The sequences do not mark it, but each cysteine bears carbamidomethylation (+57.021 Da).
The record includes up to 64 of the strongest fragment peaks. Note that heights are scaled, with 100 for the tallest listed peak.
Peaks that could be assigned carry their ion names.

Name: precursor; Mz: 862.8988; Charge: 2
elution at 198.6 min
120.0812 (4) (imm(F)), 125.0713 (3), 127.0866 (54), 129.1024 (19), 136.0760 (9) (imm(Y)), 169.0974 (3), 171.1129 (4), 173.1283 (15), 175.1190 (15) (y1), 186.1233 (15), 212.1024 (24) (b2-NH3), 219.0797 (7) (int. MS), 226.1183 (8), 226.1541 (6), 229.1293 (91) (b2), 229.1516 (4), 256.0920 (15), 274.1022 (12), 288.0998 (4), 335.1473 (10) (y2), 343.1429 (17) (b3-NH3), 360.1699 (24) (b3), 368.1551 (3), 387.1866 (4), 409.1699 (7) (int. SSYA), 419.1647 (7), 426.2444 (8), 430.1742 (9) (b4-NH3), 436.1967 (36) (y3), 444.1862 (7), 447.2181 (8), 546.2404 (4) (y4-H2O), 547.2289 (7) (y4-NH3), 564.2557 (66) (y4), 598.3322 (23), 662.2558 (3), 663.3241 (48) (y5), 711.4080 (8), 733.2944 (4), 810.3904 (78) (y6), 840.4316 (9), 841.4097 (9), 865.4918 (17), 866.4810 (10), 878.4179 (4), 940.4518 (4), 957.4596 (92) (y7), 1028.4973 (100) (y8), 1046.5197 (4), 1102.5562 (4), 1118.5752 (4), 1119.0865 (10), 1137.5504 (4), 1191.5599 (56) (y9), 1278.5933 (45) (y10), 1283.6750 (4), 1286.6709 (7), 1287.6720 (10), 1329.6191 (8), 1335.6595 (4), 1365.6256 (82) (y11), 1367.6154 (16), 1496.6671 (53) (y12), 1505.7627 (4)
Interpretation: [+43.0058]-GKMSSYAFFVQTCR
Conf.: 99%
Other contenders: none close
Calculated monoisotopic mass: 1723.7810 Da
Matched intensity: 70%
Order not fixed by the main ion series: G1-K2

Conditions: Organism of origin: Homo sapiens. Sample details: strain: LoVo. The protease used was trypsin. Fragmentation type: HCD.